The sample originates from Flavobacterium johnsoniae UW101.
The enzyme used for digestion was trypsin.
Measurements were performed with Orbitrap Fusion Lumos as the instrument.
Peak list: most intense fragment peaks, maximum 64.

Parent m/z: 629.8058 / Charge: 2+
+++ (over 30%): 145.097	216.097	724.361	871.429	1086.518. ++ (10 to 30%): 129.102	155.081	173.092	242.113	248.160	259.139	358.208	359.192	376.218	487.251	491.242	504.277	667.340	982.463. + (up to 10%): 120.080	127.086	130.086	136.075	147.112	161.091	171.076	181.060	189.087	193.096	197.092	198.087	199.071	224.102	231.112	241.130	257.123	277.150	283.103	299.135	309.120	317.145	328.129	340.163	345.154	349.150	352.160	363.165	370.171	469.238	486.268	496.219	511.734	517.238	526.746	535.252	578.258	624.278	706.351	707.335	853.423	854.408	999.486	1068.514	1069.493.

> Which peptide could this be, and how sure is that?
ATSQFGYQQTK 0.99

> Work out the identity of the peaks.
imm F 120.080
y1-H2O 129.102
y1-NH3 130.086
imm Y 136.075
a2 145.097
y1 147.112
b2-H2O 155.081
internal-TS-CO 161.091
internal-TS-H2O 171.076
b2 173.092
internal-TS 189.087
internal-SQ-H2O 198.087
internal-SQ 216.097
b3-H2O 242.113
y2 248.160
internal-QQ 257.123
internal-TSQ-H2O 299.135
internal-TSQ 317.145
internal-SQF-H2O 345.154
internal-GYQ 349.150
y3-H2O 358.208
y3-NH3 359.192
internal-SQF 363.165
b4-H2O 370.171
y3 376.218
y4-H2O 486.268
y4-NH3 487.251
y8-H2O++ 491.242
internal-QFGY 496.219
y4 504.277
b5-H2O 517.238
b5 535.252
y5 667.340
y6-H2O 706.351
y6-NH3 707.335
y6 724.361
y7-H2O 853.423
y7-NH3 854.408
y7 871.429
y8-NH3 982.463
y8 999.486
y9-H2O 1068.514
y9-NH3 1069.493
y9 1086.518

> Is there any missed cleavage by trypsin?
It has none.